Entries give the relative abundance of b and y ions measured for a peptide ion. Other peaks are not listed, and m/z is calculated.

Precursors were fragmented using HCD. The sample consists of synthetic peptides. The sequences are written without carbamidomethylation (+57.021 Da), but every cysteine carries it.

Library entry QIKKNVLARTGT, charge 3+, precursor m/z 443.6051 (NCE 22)
120.066,4% "y1"
177.087,1% "y2"
242.150,3% "b2"
306.695,2% "b5++"
309.682,6% "y6++"
356.229,10% "b6++"
359.216,3% "y7++"
412.771,11% "b7++"
416.238,2% "y8++"
434.236,6% "y4"
480.285,4% "y9++"
498.340,3% "b4"
505.273,100% "y5"
526.340,1% "b9++"
544.333,29% "y10++"
600.875,9% "y11++"
605.375,4% "b11++"
618.357,67% "y6"
711.451,2% "b6"
717.425,6% "y7"
831.468,2% "y8"

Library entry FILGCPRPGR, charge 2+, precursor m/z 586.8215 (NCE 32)
175.119,100% "y1"
261.160,47% "b2"
329.193,27% "y3"
456.745,52% "y8++"
513.287,6% "y9++"
582.347,20% "y5"
688.349,31% "b6"
799.399,29% "y7"
844.450,8% "b7"
912.483,25% "y8"
998.524,8% "b9"

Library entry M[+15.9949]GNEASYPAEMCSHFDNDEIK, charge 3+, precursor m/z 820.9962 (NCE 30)
147.113,15% "y1"
205.064,27% "b2"
260.197,17% "y2"
319.107,17% "b3"
389.239,5% "y3"
448.150,13% "b4"
504.266,2% "y4"
509.235,2% "y8++"
519.187,2% "b5"
618.309,11% "y5"
632.767,2% "y10++"
698.287,11% "y11++"
733.336,9% "y6"
762.808,7% "y12++"
769.282,1% "b7"
798.327,6% "y13++"
846.853,100% "y14++"
880.405,16% "y7"
928.385,19% "y15++"
971.901,10% "y16++"
1007.419,9% "y17++"
1017.464,8% "y8"
1071.941,5% "y18++"
1104.496,8% "y9"
1264.526,13% "y10"
1395.567,10% "y11"
1524.609,2% "y12"
1692.699,9% "y14"

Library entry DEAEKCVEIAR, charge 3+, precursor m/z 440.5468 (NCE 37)
175.119,56% "y1"
245.077,39% "b2"
246.156,34% "y2"
316.114,6% "b3"
359.240,62% "y3"
374.195,1% "y6++"
438.242,18% "y7++"
445.157,3% "b4"
488.283,71% "y4"
502.763,2% "y8++"
538.282,3% "y9++"
573.251,1% "b5"
573.261,1% "b10++"
587.351,57% "y5"
733.282,10% "b6"
747.382,100% "y6"
832.351,1% "b7"
875.477,23% "y7"
1004.519,1% "y8"

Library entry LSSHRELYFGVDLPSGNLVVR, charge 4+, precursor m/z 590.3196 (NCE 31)
175.119,10% "y1"
201.123,10% "b2"
274.187,7% "y2"
355.683,1% "b6++"
373.256,17% "y3"
412.225,6% "b7++"
421.248,47% "y8++"
425.214,2% "b4"
477.790,3% "y9++"
486.340,8% "y4"
493.756,8% "b8++"
535.304,3% "y10++"
567.291,12% "b9++"
581.315,6% "b5"
595.801,28% "b10++"
600.383,8% "y5"
645.336,15% "b11++"
657.404,16% "y6"
702.849,100% "b12++"
710.358,4% "b6"
744.436,29% "y7"
759.391,16% "b13++"
841.489,29% "y8"
936.966,2% "b17++"
986.505,8% "b8"
1404.691,4% "b12"

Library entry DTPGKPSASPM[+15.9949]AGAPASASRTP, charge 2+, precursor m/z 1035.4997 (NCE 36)
116.071,4% "y1"
217.082,12% "b2"
371.156,7% "b4"
460.251,11% "y4"
531.289,18% "y5"
615.301,18% "y13++"
618.321,15% "y6"
754.373,19% "b8"
786.410,100% "y8"
850.425,8% "y18++"
857.448,17% "y9"
914.469,40% "y10"
927.462,42% "y20++"
977.968,10% "b21++"
977.986,10% "y21++"
985.506,33% "y11"
1229.594,31% "y13"
1387.663,10% "y15"
1571.748,10% "y17"

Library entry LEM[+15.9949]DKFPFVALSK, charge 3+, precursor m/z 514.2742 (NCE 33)
147.113,30% "y1"
209.637,1% "y4++"
234.145,94% "y2"
243.134,63% "b2"
259.171,3% "y5++"
317.149,2% "b5++"
347.229,41% "y3"
381.231,82% "y7++"
390.169,10% "b3"
390.683,6% "b6++"
418.266,94% "y4"
439.210,16% "b7++"
454.766,5% "y8++"
505.196,15% "b4"
512.744,4% "b8++"
517.334,83% "y5"
518.813,6% "y9++"
562.278,3% "b9++"
576.327,5% "y10++"
597.797,1% "b10++"
633.291,14% "b5"
649.844,55% "y11++"
664.403,53% "y6"
714.366,31% "y12++"
761.456,100% "y7"
780.360,28% "b6"
877.412,1% "b7"
908.524,23% "y8"
1024.481,8% "b8"
1036.619,3% "y9"
1123.549,1% "b9"
1151.646,4% "y10"
1194.586,3% "b10"